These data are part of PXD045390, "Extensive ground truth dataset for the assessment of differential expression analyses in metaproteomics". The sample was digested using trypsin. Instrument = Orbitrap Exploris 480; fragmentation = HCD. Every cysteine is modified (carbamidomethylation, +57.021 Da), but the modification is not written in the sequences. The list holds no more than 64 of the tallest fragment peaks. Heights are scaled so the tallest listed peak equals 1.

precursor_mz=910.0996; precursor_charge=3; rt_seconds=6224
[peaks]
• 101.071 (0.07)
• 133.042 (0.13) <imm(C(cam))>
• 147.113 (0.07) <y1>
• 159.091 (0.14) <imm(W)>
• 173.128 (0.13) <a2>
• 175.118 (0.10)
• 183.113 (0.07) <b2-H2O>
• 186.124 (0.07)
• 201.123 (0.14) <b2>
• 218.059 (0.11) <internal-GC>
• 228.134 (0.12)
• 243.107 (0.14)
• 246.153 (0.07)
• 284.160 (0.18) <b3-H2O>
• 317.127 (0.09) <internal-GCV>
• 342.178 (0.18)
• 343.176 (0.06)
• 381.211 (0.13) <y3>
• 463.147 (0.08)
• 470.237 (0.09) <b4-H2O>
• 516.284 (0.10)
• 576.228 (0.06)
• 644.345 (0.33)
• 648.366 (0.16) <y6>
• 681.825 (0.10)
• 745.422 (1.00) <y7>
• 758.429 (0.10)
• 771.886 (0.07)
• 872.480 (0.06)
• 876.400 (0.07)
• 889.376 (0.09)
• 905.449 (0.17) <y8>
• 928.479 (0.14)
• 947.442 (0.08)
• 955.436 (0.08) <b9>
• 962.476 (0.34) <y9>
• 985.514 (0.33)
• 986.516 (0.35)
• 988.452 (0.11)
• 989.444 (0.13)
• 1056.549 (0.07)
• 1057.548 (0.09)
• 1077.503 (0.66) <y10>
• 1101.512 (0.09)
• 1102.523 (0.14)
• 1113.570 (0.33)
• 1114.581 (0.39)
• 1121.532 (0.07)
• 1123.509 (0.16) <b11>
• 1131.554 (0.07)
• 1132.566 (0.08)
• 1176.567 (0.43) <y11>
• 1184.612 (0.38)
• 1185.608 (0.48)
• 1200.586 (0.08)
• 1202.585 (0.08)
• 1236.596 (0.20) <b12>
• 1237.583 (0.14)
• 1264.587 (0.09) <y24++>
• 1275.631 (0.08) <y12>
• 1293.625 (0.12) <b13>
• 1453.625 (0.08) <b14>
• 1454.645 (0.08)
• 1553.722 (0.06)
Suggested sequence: VTTWGESHGPALGCVVDGCPPGLSFK [almost certain]
Mods: only the fixed ones | Formula: C120H182N32O37S2 | Calculated monoisotopic mass: 2727.2785 Da | Error: -0.6 ppm | Bond coverage: 14 of 25 | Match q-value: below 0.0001 | Precursor neutral mass: 2727.277 Da | Residues whose order the peaks leave open: V1-T2, T3-G9, P10-A11, P21-L23, S24-F25
Apparently also in the isolation window: MSEDLGQQVIVQNVAGAGGNLGAGNVAR (3+, m/z 909.13): y1 (175.118) | y2 (246.153) | b4 (463.147) | y5 (516.284) | b5 (576.228) | y7 (644.345) | y11 (985.514) | y12 (1056.549) | y13 (1113.570) | y14 (1184.612) | b11 (1200.586)